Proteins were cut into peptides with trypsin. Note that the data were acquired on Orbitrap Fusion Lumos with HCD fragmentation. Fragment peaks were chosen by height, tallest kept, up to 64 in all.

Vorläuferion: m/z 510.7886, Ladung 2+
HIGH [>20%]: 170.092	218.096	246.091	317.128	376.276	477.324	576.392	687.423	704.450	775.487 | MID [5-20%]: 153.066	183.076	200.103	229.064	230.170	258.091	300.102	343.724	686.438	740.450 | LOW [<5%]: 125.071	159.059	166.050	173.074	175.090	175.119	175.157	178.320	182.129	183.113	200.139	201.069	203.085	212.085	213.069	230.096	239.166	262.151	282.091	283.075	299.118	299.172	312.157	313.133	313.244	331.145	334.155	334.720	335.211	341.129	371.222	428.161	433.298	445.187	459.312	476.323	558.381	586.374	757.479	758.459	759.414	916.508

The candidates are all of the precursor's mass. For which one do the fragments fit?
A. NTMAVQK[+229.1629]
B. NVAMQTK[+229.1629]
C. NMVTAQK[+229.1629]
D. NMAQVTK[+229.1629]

NMAQVTK[+229.1629], option D.

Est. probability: 99%
Assigned peaks: y2 (477.324) | y3 (576.392) | b2 (246.091) | y5 (775.487) | y1 (376.276) | y4 (704.450) | a2 (218.096) | b3 (317.128) | y4-NH3 (687.423) | b2-NH3 (229.064) | cleaved tag (230.170) | internal-AQ (200.103) | b3-NH3 (300.102) | y4-H2O(2+) (343.724) | y4-H2O (686.438) | b3-H2O (299.118) | b4 (445.187) | internal-MAQ (331.145) | y5-NH3 (758.459) | y3-H2O (558.381) | y2-H2O (459.312) | internal-AQV (299.172) | b4-NH3 (428.161) | internal-MA-CO (175.090) | internal-MA (203.085) | y5-H2O (757.479)